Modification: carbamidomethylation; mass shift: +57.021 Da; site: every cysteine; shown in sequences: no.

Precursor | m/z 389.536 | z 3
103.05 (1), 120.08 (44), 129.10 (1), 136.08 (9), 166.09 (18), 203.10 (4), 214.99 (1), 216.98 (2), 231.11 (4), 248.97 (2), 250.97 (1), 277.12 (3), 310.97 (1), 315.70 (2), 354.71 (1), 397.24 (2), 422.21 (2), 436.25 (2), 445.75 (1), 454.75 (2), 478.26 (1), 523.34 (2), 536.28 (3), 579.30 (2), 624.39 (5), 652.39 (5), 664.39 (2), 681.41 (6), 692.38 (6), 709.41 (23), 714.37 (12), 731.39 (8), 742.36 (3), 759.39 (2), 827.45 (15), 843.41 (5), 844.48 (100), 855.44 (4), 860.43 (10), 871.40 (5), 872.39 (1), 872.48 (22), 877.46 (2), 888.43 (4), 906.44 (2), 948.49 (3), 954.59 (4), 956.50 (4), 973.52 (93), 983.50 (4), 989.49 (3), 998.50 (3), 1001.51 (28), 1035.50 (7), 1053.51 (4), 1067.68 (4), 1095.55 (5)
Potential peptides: {"LPRREGYEF": "99%"}
Mods: none
Calculated mass: 1165.5880 Da
Protein: ATP synthase mitochondrial F1 complex assembly factor 1 (ATPAF1, Q5TC12)
Residues: 201-209
Neutral mass: 1165.586 Da
Stretches of unproven order: P2-R4, Y7-E8
Assigned peaks: 120.08 = immonium F | 136.08 = immonium Y | 166.09 = y1 | 277.12 = y2-H2O | 523.34 = b4 | 624.39 = a5 | 652.39 = b5 | 681.41 = a6 | 692.38 = b6-NH3 | 709.41 = b6 | 759.39 = internal PRREGY | 855.44 = b7-NH3 | 973.52 = a8 | 983.50 = b8-H2O | 1001.51 = b8 | 1035.50 = y8-H2O | 1053.51 = y8

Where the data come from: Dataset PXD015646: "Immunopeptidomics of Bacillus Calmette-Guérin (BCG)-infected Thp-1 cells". The peptides were analyzed without enzymatic digestion. Data acquired on Orbitrap Fusion Lumos.